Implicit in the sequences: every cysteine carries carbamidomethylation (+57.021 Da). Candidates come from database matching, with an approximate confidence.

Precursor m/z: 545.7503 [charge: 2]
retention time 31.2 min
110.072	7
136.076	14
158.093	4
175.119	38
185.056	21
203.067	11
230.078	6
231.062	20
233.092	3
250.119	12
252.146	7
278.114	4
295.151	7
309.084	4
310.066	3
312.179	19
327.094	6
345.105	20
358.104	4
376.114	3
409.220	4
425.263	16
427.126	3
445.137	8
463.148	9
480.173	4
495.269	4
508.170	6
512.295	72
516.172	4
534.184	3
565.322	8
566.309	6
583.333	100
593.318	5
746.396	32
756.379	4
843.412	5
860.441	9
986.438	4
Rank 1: DDNYASLHR (99%)
Modifications: none | Molecular formula: C45H67N15O17 | Source protein: DNA dC->dU-editing enzyme APOBEC-3D (APOBEC3D, Q96AK3) | Location: 187-195 | Organism: Homo sapiens | Order not shown by the fragments: none
Annotated peaks: 583.333 is y5+, 512.295 is y4+, 175.119 is y1+, 746.396 is y6+, 231.062 is b2+, 345.105 is b3+, 312.179 is y2+, 425.263 is y3+, 136.076 is imm. Y, 250.119 is int. NY-CO, 203.067 is a2+, 860.441 is y7+, 565.322 is y5-H2O+, 110.072 is imm. H, 295.151 is y2-NH3+, 566.309 is y5-NH3+, 508.170 is b4+, 327.094 is b3-H2O+, 230.078 is int. DN, 843.412 is y7-NH3+, 278.114 is int. NY, 495.269 is y4-NH3+, 409.220 is int. ASLH, 480.173 is a4+, 158.093 is y1-NH3+

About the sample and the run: Taxonomy: Homo sapiens. Precursor fragmentation: HCD.